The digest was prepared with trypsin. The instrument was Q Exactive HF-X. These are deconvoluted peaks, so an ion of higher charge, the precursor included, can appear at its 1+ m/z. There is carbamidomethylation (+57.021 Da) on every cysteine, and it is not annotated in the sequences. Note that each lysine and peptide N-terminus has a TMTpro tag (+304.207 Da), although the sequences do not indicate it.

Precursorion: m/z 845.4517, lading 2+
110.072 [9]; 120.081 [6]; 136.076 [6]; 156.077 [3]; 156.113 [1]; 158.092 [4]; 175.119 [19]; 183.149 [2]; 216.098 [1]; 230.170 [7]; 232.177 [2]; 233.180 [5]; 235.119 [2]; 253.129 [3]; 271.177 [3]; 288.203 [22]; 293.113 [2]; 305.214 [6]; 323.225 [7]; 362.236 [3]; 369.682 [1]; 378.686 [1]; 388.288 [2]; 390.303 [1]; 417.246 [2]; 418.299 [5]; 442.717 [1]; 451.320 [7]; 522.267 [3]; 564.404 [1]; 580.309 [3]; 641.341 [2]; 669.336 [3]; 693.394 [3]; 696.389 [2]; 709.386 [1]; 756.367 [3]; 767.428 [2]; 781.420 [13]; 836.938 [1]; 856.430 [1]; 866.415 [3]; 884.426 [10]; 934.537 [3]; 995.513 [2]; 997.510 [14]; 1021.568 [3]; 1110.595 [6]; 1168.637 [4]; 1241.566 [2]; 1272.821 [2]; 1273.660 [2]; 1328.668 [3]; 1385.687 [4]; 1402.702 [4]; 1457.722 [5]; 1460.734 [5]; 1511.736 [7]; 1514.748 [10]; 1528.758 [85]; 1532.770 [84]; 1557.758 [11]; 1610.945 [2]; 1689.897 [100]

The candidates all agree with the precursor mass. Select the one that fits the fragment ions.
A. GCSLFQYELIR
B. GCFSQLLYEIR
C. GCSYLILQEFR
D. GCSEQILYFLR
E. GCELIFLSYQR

B, i.e. GCFSQLLYEIR.

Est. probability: 99%
Identified fragments: immonium F = 120.08 | immonium Y = 136.08 | y1-NH3 = 158.09 | y1 = 175.12 | y2-NH3 = 271.18 | y2 = 288.20 | whole tag = 305.21 | b1 = 362.24 | y3 = 417.25 | b2 = 522.27 | y4 = 580.31 | a3 = 641.34 | b3 = 669.34 | y5 = 693.39 | b4 = 756.37 | precursor-NH3++ = 836.94 | a5 = 856.43 | b5-H2O = 866.42 | b5 = 884.43 | y7 = 934.54 | b6 = 997.51 | y8 = 1021.57 | b7 = 1110.60 | y9 = 1168.64 | b8 = 1273.66 | y10 = 1328.67 | b9 = 1402.70 | precursor = 1689.90